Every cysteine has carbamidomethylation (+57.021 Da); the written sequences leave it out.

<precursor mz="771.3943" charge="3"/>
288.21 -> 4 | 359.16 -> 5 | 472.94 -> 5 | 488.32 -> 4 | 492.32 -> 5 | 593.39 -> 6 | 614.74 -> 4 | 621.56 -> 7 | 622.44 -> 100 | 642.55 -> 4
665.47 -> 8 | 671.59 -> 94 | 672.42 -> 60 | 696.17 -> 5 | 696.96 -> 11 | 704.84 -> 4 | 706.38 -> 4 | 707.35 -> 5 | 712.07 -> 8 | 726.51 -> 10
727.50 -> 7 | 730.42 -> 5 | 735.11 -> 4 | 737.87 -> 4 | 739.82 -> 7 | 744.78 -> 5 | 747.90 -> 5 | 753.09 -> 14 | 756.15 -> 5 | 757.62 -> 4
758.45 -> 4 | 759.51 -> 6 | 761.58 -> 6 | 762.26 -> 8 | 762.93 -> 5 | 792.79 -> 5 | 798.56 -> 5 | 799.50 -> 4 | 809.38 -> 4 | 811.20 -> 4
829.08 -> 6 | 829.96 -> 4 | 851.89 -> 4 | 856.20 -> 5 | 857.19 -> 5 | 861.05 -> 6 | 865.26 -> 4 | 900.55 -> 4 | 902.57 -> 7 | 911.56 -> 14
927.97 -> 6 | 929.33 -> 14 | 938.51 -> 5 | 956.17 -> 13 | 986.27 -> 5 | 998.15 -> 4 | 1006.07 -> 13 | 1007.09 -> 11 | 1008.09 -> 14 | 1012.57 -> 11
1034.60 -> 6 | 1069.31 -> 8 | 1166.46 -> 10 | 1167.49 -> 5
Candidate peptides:
1. ENPN[Deamidated]GAELSSETGQVALNVLIR (low, 45%)
2. EN[Deamidated]PNGAELSSETGQVALNVLIR (very low, 25%)
Localization is not certain.
Observed mass: 2311.161 Da
Interpreted peaks (best match): 288.21 y2, 798.56 y7, 900.55 y17 2+, 929.33 y18 2+, 1069.31 b21 2+

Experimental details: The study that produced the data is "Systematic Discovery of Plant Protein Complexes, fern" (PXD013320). Sample from Ceratopteris richardii. Protease for the digest: trypsin. Data acquired on Orbitrap Fusion. MS2 resolution: low (0.5 m/z tolerance).